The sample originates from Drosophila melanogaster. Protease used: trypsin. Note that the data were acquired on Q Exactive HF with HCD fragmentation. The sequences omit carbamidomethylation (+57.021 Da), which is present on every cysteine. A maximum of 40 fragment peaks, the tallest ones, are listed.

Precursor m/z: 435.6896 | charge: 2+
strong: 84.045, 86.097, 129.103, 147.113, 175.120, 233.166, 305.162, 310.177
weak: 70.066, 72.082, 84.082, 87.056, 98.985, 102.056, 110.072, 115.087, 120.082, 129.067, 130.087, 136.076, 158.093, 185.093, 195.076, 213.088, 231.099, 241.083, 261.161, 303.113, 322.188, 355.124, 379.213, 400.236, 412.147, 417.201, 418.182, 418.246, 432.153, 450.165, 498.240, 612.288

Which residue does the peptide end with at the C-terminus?
Lysine (K).

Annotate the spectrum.
147.113 y1 +K; 310.177 y2 +Y; 498.240 y4 +GM; 612.288 y5 +N; 129.103 y1-H2O; 130.087 y1-NH3; 241.083 b2-H2O; 355.124 b3-H2O; 412.147 b4-H2O; 102.056 a1; 231.099 a2; 303.113 int. NGM; 432.153 int. ENGM; 84.045 immonium E-H2O; 84.082 immonium K-NH3; 87.056 immonium N; 136.076 immonium Y

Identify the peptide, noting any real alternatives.
1. EENGMYK (fairly high)

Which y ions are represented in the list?
y1, y2, y4 and y5.